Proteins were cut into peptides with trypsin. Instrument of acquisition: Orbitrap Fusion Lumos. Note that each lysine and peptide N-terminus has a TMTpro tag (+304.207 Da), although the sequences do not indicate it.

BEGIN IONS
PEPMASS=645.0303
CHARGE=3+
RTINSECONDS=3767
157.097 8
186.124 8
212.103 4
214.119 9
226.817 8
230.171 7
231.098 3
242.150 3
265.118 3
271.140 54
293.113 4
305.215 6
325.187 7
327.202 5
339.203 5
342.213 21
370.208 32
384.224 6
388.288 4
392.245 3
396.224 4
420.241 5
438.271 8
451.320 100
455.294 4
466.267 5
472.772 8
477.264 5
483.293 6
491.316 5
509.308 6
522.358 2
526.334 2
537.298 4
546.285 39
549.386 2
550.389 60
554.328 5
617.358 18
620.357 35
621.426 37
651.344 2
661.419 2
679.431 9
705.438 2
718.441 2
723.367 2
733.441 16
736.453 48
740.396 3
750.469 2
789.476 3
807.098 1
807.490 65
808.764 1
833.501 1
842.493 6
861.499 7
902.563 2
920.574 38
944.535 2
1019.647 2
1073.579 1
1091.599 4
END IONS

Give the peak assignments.
451.320 [y1 +K], 550.389 [y2 +V], 679.431 [y3 +E], 842.493 [y4 +Y], 392.245 [b1 +S], 491.316 [b2 +V], 620.357 [b3 +E], 733.441 [b4 +L], 861.499 [b5 +Q], 1091.599 [b7 +TE], 661.419 [y3-H2O], 477.264 [y5-H2O^2], 944.535 [b6-H2O], 1073.579 [b7-H2O], 833.501 [a5], 305.215 [cleaved tag]

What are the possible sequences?
SVELQTEYEVK
Match probability: 0.99

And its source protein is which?
ATP synthase subunit b (atpF, Q6MGM2), residues 60 to 70.

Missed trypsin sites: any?
No site was missed.

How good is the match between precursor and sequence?
The mass error is -0.5 ppm, as the calculated m/z is 645.0306.